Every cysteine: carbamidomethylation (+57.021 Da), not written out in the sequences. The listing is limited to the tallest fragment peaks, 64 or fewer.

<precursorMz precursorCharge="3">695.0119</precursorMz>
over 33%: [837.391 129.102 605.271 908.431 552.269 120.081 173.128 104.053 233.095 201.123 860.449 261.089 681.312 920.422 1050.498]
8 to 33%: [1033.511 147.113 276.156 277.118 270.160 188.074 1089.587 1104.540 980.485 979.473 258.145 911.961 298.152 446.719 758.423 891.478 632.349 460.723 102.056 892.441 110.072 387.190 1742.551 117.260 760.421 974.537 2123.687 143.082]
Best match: MESTRW(+15.99)LLAAAGVEFEEK [75%] or M(+15.99)ESTRWLLAAAGVEFEEK [25%]
The peaks do not settle the modification site.
Protein's organism: Homo sapiens
Precursor neutral mass: 2082.014 Da
Peak identities (top candidate):
837.39 → y7
129.10 → y1-H2O
605.27 → b5
908.43 → y8
552.27 → y4
120.08 → imm(F)
104.05 → imm(M)
233.10 → a2
261.09 → b2
681.31 → y5
920.42 → b7
1050.50 → y10
1033.51 → b8
147.11 → y1
276.16 → y2
277.12 → internal-EF
1104.54 → b9
980.49 → y9 iso1
979.47 → y9
258.15 → y2-H2O
911.96 → y16^2+
460.72 → b7^2+
102.06 → imm(E)
387.19 → y3-H2O
143.08 → internal-AA

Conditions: Sample: Homo sapiens. Enzyme used for proteolysis: trypsin. Acquired on Q Exactive HF.